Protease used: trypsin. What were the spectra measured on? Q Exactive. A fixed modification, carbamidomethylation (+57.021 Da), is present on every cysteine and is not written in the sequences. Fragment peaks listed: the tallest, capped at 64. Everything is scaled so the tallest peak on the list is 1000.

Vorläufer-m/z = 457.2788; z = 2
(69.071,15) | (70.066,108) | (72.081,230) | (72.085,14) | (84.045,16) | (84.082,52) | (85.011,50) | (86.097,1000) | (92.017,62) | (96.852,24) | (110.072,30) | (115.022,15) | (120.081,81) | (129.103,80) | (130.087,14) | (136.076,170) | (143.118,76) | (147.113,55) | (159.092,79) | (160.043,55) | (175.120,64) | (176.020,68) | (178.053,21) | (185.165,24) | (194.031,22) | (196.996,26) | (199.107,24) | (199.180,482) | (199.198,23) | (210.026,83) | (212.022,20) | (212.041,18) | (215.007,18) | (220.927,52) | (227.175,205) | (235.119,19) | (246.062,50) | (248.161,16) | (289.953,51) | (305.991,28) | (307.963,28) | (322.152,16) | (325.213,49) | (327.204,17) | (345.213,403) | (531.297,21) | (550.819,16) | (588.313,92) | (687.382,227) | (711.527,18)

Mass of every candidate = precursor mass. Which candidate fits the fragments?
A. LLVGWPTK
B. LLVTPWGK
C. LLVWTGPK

Result: A, LLVGWPTK. The counts of b and y ions that match are 7 for A, 4 for B and 4 for C.

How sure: 99%
Fragment annotation: {"70.066": "P immonium", "72.081": "V immonium", "84.082": "K-NH3 immonium", "86.097": "L/I immonium", "129.103": "y1-H2O", "130.087": "y1-NH3", "147.113": "y1", "159.092": "W immonium", "199.107": "int PT", "199.180": "a2", "227.175": "b2", "248.161": "y2", "327.204": "y3-H2O", "345.213": "y3", "531.297": "y4", "588.313": "y5", "687.382": "y6"}